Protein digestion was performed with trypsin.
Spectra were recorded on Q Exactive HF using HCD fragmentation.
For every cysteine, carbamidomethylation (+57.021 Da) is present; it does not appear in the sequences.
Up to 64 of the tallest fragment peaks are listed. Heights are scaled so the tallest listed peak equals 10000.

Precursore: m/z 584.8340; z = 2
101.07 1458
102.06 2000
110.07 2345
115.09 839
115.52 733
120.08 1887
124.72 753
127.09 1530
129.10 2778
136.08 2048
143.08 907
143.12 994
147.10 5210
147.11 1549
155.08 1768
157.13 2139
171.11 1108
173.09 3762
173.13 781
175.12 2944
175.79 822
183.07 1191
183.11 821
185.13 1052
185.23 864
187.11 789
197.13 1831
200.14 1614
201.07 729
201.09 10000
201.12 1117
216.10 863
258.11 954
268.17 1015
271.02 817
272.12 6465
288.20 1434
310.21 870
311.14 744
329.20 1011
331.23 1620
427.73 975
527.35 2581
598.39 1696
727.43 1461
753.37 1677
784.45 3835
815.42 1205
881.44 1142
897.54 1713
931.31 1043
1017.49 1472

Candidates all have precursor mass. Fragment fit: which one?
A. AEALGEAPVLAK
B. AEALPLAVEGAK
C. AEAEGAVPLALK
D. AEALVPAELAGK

The answer is AEALGEAPVLAK, option A. Match counts for b and y ions: 9 for A, 5 for B, 5 for C and 5 for D.

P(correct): 99%
Marked peaks:
m/z 147.11: y1
m/z 331.23: y3
m/z 527.35: y5
m/z 598.39: y6
m/z 727.43: y7
m/z 784.45: y8
m/z 897.54: y9
m/z 201.09: b2
m/z 272.12: b3
m/z 129.10: y1-H2O
m/z 200.14: y2-H2O
m/z 201.12: y2-NH3
m/z 173.09: a2
m/z 258.11: GEA internal
m/z 268.17: APV internal
m/z 310.21: PVL internal
m/z 102.06: imm(E)